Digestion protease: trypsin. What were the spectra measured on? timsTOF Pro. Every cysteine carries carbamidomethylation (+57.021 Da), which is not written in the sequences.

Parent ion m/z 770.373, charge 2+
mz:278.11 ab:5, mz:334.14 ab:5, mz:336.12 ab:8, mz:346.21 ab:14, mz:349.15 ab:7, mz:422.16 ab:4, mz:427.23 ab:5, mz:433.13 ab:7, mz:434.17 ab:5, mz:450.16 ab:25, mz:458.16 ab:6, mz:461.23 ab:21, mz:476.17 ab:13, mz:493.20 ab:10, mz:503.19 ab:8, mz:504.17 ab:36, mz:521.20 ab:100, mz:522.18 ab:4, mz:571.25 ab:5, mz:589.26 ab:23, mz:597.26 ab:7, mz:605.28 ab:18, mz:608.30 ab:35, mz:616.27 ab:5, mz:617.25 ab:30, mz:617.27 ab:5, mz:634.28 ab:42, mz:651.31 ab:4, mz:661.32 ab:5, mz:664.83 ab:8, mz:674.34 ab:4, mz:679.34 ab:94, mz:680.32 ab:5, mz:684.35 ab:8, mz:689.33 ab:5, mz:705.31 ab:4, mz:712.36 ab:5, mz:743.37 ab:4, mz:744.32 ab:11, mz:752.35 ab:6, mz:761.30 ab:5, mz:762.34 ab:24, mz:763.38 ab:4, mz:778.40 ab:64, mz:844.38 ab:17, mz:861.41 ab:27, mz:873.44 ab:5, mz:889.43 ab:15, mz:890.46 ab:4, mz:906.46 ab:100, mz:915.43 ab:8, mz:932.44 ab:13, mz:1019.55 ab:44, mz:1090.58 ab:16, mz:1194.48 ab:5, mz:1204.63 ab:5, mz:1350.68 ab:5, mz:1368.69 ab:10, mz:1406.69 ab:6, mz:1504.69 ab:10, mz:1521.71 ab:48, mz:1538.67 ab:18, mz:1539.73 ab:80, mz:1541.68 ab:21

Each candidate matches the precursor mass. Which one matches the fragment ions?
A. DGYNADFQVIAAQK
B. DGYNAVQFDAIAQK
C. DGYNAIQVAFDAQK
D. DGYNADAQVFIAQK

It is C, DGYNAIQVAFDAQK.

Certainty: 0.99
Assignments: 334.14 = internal AFD | 336.12 = b3 | 346.21 = y3 | 422.16 = a4 | 433.13 = b4-NH3 | 450.16 = b4 | 461.23 = y4 | 493.20 = a5 | 503.19 = b5-H2O | 504.17 = b5-NH3 | 521.20 = b5 | 608.30 = y5 | 616.27 = b6-H2O | 617.25 = b6-NH3 | 634.28 = b6 | 679.34 = y6 | 684.35 = y12++ | 762.34 = b7 | 778.40 = y7 | 844.38 = b8-NH3 | 861.41 = b8 | 889.43 = y8-NH3 | 906.46 = y8 | 932.44 = b9 | 1019.55 = y9 | 1090.58 = y10 | 1204.63 = y11 | 1406.69 = y13-H2O | 1539.73 = p